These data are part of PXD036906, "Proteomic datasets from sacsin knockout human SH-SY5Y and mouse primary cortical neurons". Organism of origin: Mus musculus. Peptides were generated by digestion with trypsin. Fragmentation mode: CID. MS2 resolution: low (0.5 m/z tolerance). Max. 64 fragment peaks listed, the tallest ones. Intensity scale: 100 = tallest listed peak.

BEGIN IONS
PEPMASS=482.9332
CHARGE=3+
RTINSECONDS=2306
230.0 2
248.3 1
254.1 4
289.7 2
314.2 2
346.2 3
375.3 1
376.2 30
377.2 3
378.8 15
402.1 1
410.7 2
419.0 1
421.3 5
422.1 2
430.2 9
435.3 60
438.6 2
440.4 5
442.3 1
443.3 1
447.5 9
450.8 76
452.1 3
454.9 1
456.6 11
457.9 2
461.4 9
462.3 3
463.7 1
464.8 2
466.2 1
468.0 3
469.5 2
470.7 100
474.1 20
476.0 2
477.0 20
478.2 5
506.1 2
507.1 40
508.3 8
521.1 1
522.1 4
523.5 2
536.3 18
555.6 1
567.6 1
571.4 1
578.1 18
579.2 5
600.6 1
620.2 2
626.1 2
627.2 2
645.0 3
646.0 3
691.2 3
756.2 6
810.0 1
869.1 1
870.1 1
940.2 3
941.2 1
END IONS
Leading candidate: [+229.1629]-HEMELAMK[+229.1629]
Chance of being right: 99%
Other possibilities: nothing close
Modified residues: a TMT 6/10/11-plex tag on the N-terminus and a TMT 6/10/11-plex tag on K8; Theoretical neutral mass: 1445.7776 Da; Matched intensity: 60%; Protein match: RUN and FYVE domain-containing protein 2 (Rufy2, Q8R4C2); Precursor neutral mass: 1445.778 Da
Peak annotations: 254.1 (y(2)++); 289.7 (y(3)++); 314.2 (b(3)++); 346.2 (y(4)++); 376.2 (y(1)+); 377.2 (y(1)+ isotope); 378.8 (b(4)++); 435.3 (b(5)++); 470.7 (b(6)++); 477.0 (parent-H2O+++); 507.1 (y(2)+); 536.3 (b(7)++); 578.1 (y(3)+); 579.2 (y(3)+ isotope); 691.2 (y(4)+); 756.2 (b(4)+); 940.2 (b(6)+); 941.2 (b(6)+ isotope)